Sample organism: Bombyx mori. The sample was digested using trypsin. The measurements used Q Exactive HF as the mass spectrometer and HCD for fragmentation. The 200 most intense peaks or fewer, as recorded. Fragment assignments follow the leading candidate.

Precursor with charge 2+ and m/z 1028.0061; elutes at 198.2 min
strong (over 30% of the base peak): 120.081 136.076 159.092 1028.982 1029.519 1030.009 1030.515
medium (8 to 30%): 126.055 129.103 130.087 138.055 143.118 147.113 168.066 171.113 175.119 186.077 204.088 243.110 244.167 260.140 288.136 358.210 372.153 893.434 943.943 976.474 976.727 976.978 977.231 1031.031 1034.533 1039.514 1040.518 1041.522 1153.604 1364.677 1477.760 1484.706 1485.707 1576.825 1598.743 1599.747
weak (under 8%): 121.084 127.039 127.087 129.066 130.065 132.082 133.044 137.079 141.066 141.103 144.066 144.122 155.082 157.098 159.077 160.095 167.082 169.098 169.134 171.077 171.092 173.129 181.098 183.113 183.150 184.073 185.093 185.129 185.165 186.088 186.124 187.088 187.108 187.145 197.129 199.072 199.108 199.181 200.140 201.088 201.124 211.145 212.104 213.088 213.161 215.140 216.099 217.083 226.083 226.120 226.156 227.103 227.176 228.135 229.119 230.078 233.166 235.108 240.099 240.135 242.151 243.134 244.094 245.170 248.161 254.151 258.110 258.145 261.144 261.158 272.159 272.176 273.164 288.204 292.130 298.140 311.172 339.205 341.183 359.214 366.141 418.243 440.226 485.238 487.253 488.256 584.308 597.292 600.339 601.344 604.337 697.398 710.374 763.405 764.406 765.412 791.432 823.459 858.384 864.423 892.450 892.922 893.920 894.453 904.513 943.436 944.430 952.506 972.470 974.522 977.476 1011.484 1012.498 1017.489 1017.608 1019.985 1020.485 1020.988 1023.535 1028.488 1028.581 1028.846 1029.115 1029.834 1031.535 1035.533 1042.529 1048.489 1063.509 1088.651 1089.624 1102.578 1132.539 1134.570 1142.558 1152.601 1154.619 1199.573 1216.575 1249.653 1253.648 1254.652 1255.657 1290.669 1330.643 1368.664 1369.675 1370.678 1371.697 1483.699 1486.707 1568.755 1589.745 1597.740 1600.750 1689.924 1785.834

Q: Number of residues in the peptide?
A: Residue count: 17.

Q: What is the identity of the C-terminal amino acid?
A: Lysine, K.

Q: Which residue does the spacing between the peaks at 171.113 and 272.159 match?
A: Subtraction gives 101.046, which matches the residue mass of threonine (T) (101.048).

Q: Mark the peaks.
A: Imm-F at 120.08, Imm-F M+1 at 121.08, y1-H2O at 129.10, y1-NH3 at 130.09, Imm-Y at 136.08, Imm-Y M+1 at 137.08, a2 at 143.12, a2 M+1 at 144.12, y1 at 147.11, Imm-W at 159.09, Imm-W M+1 at 160.10, b2 at 171.11, y2-H2O at 226.16, y2 at 244.17, y2 M+1 at 245.17, b3-H2O at 254.15, b3 at 272.16, b3 M+1 at 273.16, y3-NH3 at 341.18, y3 at 358.21, y3 M+1 at 359.21, b4-H2O at 440.23, y4 at 487.25, y4 M+1 at 488.26, y5 at 600.34, y5 M+1 at 601.34, y6 at 763.41, y7 at 892.45, y8 at 1039.51, y9 at 1152.60, y10 at 1253.65, y11 at 1368.66, y12 at 1483.70, y13 at 1597.74

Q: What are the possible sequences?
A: GITWNDDTLFEYLENPK
Confidence: high, 99%